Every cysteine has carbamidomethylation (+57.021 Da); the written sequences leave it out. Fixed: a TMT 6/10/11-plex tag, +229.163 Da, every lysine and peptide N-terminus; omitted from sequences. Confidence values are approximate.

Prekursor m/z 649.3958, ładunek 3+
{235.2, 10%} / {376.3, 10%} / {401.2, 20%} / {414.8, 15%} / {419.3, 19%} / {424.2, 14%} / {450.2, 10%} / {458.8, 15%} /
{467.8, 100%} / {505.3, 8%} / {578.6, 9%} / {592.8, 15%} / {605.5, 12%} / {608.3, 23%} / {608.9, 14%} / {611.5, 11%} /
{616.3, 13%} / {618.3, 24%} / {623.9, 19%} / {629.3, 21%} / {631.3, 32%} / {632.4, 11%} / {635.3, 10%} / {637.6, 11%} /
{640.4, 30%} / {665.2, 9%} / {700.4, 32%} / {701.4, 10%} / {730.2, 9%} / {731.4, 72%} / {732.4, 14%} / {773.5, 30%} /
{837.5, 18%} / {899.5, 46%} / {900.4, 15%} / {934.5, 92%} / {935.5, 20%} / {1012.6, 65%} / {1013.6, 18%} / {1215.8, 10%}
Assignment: QFILPALPHAIDLLR [99%]
Modified residues: only the fixed ones
Calculated mass: 1945.1716 Da
Precursor error: -3.1 ppm
Protein: Gephyrin (Gphn, Q03555)
Neutral mass: 1945.166 Da
Order taken from the database: Q1-F2, I11-D12, L13-R15
Annotated peaks:
467.8,y8++
934.5,y8
731.4,b4
1012.6,b7
899.5,b6
700.4,y6
773.5,b12++
618.3,b3
608.3,y11++
629.3,y5
401.2,y3
935.5,y8 isotope
419.3,y7++
623.9,b9++
837.5,y7
1013.6,b7 isotope
414.8,b5++
900.4,b6 isotope
458.8,y8-H2O++
732.4,b4 isotope
701.4,y6 isotope
1215.8,y11
450.2,b6++
665.2,y12++
505.3,b2

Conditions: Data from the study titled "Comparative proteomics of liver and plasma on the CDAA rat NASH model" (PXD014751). Source species: Rattus norvegicus. The proteins had been digested by trypsin. Acquisition: CID on Orbitrap Fusion Lumos. Fragments were measured at unit resolution, so match them within 0.5 m/z.